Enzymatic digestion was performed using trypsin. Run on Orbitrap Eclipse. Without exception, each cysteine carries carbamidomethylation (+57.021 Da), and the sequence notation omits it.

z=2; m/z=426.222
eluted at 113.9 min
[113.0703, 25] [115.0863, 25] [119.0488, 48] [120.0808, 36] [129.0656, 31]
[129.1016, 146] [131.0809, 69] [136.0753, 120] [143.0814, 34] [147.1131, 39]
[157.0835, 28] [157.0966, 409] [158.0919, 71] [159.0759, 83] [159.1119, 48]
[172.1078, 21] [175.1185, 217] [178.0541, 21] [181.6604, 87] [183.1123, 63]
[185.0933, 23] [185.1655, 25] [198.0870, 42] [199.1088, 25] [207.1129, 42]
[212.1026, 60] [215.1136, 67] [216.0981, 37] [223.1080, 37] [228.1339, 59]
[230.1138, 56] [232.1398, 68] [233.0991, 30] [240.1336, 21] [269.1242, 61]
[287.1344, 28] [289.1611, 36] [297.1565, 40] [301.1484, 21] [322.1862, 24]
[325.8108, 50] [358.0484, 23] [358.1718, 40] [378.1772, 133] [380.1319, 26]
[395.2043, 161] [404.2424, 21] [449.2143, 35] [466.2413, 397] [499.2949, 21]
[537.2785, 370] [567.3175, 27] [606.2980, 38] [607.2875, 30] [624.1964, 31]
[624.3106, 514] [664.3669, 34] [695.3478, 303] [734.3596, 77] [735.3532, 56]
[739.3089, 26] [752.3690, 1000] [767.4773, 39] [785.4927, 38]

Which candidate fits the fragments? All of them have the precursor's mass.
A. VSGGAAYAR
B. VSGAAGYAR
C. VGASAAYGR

C

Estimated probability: 99%
Marked peaks: 115.0863: int(AA-CO); 129.0656: int(GA); 129.1016: a2+; 131.0809: int(AS-CO); 136.0753: imm. Y; 143.0814: int(AA); 157.0966: b2+; 158.0919: y1-NH3+; 159.0759: int(AS); 175.1185: y1+; 198.0870: int(GAS-H2O); 212.1026: int(ASA-H2O); 215.1136: y2-NH3+; 216.0981: int(GAS); 228.1339: b3+; 230.1138: int(ASA); 232.1398: y2+; 287.1344: int(GASA); 297.1565: b4-H2O+; 301.1484: int(ASAA); 378.1772: y3-NH3+; 395.2043: y3+; 449.2143: y4-NH3+; 466.2413: y4+; 537.2785: y5+; 606.2980: y6-H2O+; 607.2875: y6-NH3+; 624.3106: y6+; 695.3478: y7+; 734.3596: y8-H2O+; 752.3690: y8+